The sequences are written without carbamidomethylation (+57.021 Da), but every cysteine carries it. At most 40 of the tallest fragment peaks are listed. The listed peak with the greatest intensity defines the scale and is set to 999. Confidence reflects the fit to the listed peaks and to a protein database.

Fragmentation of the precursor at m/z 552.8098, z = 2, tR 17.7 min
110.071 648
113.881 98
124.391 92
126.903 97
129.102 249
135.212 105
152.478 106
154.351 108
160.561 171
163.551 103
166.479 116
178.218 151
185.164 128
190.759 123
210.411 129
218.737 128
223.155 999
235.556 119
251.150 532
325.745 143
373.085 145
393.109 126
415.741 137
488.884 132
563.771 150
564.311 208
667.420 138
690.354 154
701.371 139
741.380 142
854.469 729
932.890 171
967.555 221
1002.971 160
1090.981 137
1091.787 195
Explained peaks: 110.071 Imm-H, 129.102 y1-H2O, 223.155 a2, 251.150 b2, 564.311 b5, 701.371 b6, 741.380 y6, 854.469 y7, 967.555 y8
Top hit: HIIEAHKEK
ID confidence: 0.99
Alternative assignments: none
Monoisotopic mass: 1103.6087 Da
Explained intensity: 52%
Backbone bonds with an ion: 5 of 8
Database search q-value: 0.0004
Species: Flavobacterium johnsoniae
Order not shown by the fragments: E4-A5, K7-K9

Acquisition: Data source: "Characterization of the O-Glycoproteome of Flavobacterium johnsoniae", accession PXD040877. Sample origin: Flavobacterium johnsoniae UW101. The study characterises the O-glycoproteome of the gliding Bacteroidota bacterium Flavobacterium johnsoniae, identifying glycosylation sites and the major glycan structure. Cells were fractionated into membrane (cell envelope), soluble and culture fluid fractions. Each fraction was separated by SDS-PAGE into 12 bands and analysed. The sample: strain: UW101; extract: SDS-PAGE gel bands, trypsin digest. The digestion used trypsin. Instrument used: Orbitrap Fusion Lumos.